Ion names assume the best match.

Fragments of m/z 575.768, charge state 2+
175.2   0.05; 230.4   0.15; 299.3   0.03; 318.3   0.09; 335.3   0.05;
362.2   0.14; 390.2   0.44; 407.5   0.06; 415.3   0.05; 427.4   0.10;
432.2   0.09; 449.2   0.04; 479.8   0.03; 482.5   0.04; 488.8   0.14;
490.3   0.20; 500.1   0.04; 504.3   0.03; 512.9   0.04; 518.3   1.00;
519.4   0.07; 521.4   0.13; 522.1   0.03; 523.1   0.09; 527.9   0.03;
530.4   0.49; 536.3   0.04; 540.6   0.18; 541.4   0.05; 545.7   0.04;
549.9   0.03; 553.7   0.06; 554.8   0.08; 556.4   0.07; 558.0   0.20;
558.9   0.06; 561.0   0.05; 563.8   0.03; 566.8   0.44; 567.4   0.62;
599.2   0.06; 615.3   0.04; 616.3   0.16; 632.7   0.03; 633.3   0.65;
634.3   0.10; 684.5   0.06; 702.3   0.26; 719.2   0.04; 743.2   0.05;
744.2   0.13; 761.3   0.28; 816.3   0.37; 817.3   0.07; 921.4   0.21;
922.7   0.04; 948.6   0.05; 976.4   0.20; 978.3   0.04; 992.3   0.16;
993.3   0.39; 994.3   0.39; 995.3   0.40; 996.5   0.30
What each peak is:
| m/z | ion |
|---|---|
| 175.2 | y1 |
| 362.2 | a1 |
| 390.2 | b1 |
| 432.2 | y3-NH3 |
| 449.2 | y3 |
| 490.3 | a2 |
| 500.1 | b2-H2O |
| 518.3 | b2 |
| 519.4 | b2 iso1 |
| 536.3 | y4 |
| 566.8 | parent-H2O^2 |
| 616.3 | y5-NH3 |
| 633.3 | y5 |
| 634.3 | y5 iso1 |
| 702.3 | b4 |
| 743.2 | y6-H2O |
| 761.3 | y6 |
| 816.3 | b5 |
| 817.3 | b5 iso1 |
| 976.4 | b6 |
Putative peptide: [+229.1629]-C[+57.0215]QPSNC[+57.0215]R (99%)
Modifications: a TMT 6/10/11-plex tag on the N-terminus, carbamidomethylation on C1 and carbamidomethylation on C6; Elemental formula: C41[13C]4H76N15[15N]O15S2; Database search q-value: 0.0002; Organism: Mus musculus; Precursor neutral mass: 1149.521 Da

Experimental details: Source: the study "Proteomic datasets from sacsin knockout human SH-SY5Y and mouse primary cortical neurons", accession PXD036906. Organism: Mus musculus. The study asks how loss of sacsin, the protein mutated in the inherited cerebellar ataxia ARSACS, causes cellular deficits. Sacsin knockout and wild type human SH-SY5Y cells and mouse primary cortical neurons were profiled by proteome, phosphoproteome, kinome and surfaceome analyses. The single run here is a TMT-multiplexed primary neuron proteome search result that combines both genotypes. The protease used was trypsin. Fragmentation: CID. The fragment scans are low resolution (about ±0.5 m/z).